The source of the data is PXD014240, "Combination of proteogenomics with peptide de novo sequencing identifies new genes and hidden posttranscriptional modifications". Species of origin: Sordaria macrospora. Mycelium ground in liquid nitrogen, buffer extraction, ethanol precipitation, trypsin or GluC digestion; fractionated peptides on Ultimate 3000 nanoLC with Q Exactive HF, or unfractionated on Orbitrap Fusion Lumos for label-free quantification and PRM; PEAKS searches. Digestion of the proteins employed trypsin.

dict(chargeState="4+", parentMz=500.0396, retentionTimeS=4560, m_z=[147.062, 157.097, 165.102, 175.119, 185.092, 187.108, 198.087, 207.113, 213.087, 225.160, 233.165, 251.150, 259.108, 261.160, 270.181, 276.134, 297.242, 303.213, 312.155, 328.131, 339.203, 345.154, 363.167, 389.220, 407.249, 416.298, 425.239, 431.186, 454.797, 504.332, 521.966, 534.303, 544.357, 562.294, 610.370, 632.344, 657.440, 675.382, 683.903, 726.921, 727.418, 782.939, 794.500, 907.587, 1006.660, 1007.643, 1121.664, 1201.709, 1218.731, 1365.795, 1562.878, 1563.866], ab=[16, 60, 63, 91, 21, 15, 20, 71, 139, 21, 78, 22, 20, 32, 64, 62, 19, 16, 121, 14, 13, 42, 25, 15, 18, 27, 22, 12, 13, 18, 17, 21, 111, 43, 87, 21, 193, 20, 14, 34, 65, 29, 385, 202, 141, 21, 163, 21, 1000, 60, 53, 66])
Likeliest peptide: GVIFQSFPDVLHLQLKR
Confidence in the match: secure, 99%
Competing matches: nothing close
Elemental formula: C94H149N25O23
Calculated monoisotopic mass: 1996.1258 Da
Cleavages seen: 13 of 16
Organism: Sordaria macrospora
Neutral mass: 1996.129 Da
Matched peaks: {"1218.731": "y10", "794.500": "y6", "907.587": "y7", "657.440": "y5", "1006.660": "y8", "213.087": "int. PD", "312.155": "int. PDV", "544.357": "y4", "175.119": "y1", "233.165": "int. IF-28", "1563.866": "y13-17", "270.181": "b3", "276.134": "int. FQ", "1365.795": "y11", "157.097": "b2", "1562.878": "y13-18", "345.154": "int. FQS-18", "726.921": "y12^2", "261.160": "int. IF", "416.298": "y3", "363.167": "int. FQS", "251.150": "int. LH", "425.239": "int. PDVL", "632.344": "b6", "185.092": "int. PD-28", "1201.709": "y10-17", "675.382": "int. PDVLHL", "303.213": "y2", "389.220": "int. IFQ"}